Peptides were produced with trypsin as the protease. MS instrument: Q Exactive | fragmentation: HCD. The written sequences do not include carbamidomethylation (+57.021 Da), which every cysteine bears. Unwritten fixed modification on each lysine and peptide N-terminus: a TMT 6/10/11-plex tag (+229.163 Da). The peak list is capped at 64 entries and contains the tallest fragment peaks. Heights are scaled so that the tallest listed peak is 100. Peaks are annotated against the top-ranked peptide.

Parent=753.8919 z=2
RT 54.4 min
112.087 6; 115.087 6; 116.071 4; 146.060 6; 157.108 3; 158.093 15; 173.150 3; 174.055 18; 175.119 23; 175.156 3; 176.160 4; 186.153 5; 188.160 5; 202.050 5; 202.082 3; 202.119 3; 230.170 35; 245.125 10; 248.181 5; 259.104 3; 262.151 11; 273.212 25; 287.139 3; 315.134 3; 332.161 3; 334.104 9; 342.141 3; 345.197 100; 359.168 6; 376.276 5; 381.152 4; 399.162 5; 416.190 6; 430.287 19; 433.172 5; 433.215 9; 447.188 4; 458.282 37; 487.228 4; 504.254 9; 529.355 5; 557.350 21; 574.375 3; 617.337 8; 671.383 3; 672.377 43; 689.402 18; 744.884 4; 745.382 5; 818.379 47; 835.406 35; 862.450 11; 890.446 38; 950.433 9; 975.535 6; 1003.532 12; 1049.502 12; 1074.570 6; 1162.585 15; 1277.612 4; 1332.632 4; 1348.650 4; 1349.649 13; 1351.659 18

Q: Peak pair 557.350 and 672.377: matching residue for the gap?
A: The spacing of 115.027 matches aspartate (D), whose residue mass is 115.027.

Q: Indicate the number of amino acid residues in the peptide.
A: 11 amino acid residues.

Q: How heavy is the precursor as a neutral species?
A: Computed: 1505.769 Da. Method: (m/z − 1.00728) × 2.

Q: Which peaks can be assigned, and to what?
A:
immonium R-NH3	112.087
y1-H2O	157.108
y1-NH3	158.093
y1	175.119
int(NS)	202.082
whole tag	230.170
y2-NH3	245.125
int(GNS)	259.104
y2	262.151
int(W(+31.99)L)	332.161
int(DW(+31.99))	334.104
b1	345.197
y3-NH3	359.168
y4-NH3	416.190
a2	430.287
int(VDW(+31.99))	433.172
y4	433.215
int(DW(+31.99)L)	447.188
b2	458.282
y5-NH3	487.228
y5	504.254
a3	529.355
b3	557.350
y6	617.337
b4	672.377
precursor-H2O++	744.884
precursor-NH3++	745.382
y7-NH3	818.379
y7	835.406
a5	862.450
b5	890.446
y8	950.433
a6	975.535
b6	1003.532
y9	1049.502
b7	1074.570
y10	1162.585

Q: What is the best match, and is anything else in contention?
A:
- DIVDW(+31.99)LAGNSR (confidence 90%)

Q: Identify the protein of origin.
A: UDP-GalNAc:beta-1,3-N-acetylgalactosaminyltransferase 2 (B3galnt2, Q8BG28), residues 423 to 433.

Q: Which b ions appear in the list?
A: b1, b2, b3, b4, b5, b6 and b7.